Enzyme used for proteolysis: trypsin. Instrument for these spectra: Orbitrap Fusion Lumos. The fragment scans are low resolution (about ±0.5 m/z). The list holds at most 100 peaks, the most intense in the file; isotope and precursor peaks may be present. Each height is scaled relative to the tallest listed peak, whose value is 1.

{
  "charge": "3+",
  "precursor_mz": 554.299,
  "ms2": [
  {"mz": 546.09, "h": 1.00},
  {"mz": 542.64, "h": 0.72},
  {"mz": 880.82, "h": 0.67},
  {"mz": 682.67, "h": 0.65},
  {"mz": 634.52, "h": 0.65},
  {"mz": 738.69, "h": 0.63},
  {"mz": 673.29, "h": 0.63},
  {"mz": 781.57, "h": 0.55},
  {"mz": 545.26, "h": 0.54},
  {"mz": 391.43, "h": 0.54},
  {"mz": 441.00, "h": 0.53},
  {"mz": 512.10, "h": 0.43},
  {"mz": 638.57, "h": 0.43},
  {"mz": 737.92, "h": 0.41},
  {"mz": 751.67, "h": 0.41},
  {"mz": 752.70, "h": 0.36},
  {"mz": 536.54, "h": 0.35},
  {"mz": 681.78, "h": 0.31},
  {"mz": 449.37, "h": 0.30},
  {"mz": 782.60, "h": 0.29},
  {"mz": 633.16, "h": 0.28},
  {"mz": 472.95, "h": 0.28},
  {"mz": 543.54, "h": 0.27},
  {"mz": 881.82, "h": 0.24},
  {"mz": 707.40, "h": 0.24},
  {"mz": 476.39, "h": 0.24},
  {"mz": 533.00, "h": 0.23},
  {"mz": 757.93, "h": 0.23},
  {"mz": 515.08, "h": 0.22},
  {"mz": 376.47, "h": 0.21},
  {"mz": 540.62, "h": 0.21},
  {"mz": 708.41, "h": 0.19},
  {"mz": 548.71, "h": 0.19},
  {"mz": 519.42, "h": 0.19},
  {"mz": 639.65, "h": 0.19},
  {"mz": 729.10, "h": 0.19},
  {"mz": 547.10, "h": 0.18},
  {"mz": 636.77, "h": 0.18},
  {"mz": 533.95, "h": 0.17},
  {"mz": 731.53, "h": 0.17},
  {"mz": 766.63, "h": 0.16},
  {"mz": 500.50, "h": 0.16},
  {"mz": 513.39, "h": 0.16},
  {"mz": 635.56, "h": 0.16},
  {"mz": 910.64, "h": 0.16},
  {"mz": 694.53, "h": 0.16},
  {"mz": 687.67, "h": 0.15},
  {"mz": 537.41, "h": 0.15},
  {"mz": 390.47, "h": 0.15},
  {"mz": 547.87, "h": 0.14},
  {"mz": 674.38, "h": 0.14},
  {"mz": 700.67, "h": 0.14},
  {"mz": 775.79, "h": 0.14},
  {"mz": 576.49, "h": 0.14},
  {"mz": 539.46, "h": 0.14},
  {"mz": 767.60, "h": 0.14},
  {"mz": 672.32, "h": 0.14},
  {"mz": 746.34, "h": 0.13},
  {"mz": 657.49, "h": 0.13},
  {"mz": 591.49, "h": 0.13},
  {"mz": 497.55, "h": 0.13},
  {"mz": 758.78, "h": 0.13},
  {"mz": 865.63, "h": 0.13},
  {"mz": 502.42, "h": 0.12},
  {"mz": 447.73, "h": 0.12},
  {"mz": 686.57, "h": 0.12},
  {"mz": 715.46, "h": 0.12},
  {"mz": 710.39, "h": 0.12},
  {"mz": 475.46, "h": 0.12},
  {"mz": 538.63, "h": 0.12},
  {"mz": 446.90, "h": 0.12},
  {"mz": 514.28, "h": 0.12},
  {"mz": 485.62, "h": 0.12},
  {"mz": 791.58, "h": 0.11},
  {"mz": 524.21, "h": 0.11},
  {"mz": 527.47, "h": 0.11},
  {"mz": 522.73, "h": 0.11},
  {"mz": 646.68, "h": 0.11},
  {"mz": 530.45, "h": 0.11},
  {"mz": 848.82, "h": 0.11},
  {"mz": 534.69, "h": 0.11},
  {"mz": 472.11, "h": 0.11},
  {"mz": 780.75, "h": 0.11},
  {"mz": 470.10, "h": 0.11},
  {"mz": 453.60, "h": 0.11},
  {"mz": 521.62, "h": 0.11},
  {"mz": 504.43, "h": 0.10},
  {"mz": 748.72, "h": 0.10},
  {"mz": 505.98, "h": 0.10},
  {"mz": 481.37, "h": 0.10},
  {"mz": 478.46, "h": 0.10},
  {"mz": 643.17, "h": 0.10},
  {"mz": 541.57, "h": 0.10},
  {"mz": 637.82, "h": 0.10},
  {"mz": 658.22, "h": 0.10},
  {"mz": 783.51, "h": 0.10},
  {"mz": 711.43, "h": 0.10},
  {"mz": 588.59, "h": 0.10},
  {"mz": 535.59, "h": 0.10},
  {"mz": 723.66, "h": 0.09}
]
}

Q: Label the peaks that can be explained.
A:
y4	390.47
y5	519.42
y6	634.52
y7	781.57
y7++	391.43
y8	910.64
y12++	681.78
y13++	737.92
b6	638.57
b7	751.67
b7++	376.47
b8	880.82
b8++	441.00
y6 isotope	635.56
b6 isotope	639.65
y7 isotope	782.60
b8 isotope	881.82

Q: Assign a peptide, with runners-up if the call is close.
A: GEIKPLLEFDEAATK
Estimated confidence: confident, 99%
Runners-up: none

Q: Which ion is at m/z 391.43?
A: The peak at m/z 391.43 is y7++: the last 7 residues (FDEAATK), charge 2+.